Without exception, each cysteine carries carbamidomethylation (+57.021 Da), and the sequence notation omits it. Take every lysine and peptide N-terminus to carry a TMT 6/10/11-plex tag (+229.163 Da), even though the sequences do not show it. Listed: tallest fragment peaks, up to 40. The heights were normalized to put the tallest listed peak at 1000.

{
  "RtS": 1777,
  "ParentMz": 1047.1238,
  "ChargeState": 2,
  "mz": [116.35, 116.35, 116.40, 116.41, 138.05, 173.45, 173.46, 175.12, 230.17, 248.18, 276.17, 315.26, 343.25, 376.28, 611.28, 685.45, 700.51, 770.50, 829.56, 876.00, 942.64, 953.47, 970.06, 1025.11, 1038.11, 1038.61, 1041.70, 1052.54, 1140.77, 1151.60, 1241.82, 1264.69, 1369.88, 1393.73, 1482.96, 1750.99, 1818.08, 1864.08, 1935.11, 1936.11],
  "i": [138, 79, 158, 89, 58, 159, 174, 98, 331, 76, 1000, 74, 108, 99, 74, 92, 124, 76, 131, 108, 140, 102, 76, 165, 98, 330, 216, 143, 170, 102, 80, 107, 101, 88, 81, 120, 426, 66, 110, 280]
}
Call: IKELVVTQLGYDTR [0.99]
PTMs: only the fixed ones | Molecular formula: C89[13C]8H163N21[15N]2O27 | Calculated mass: 2092.2298 Da | Backbone bonds with an ion: 12 of 13 | Organism: Homo sapiens | Precursor neutral mass: 2092.233 Da
Peak labels:
ion	m/z
y1	175.12
cleaved tag	230.17
y2	276.17
a1	315.26
b1	343.25
y5	611.28
b8++	685.45
b2	700.51
b10++	770.50
b3	829.56
y13++	876.00
b4	942.64
y8	953.47
precursor-H2O++	1038.11
precursor-NH3++	1038.61
b5	1041.70
y9	1052.54
b6	1140.77
y10	1151.60
b7	1241.82
y11	1264.69
b8	1369.88
y12	1393.73
b9	1482.96
y13	1750.99
b12	1818.08

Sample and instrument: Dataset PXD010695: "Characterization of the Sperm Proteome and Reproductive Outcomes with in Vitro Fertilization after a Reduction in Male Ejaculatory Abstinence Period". organism=Homo sapiens. Digest: trypsin. The instrument was Orbitrap Fusion, and the fragmentation method was HCD.